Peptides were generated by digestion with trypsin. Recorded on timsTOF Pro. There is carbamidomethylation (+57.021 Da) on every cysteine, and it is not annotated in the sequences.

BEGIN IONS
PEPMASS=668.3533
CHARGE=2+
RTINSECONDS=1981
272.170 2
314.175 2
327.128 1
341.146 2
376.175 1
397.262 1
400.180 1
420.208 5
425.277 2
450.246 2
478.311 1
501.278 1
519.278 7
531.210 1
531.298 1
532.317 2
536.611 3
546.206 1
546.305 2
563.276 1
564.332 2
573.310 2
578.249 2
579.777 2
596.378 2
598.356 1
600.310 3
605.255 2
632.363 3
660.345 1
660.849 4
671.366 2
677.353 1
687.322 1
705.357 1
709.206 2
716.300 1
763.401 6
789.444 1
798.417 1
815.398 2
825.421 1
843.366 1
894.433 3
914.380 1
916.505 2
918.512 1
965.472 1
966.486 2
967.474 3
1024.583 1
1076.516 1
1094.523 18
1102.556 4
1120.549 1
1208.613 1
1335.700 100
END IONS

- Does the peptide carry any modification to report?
  Negative.

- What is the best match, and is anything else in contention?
  KLEAMMLVADSK
Match confidence: very high, 99%
Lower-ranked matches: none

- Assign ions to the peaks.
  [(420.208, "y4"), (519.278, "y5"), (632.363, "y6"), (763.401, "y7"), (894.433, "y8"), (965.472, "y9"), (1094.523, "y10"), (573.310, "b5"), (916.505, "b8"), (1102.556, "b10"), (1076.516, "y10-H2O"), (687.322, "b6-NH3"), (450.246, "b8-NH3++"), (1335.700, "parent"), (376.175, "internal-MML")]

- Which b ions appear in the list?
  b5, b8 and b10.

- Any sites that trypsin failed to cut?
  1 altogether: after K1.

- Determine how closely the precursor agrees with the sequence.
  Error in ppm: -1.3 (calculated m/z 668.3542).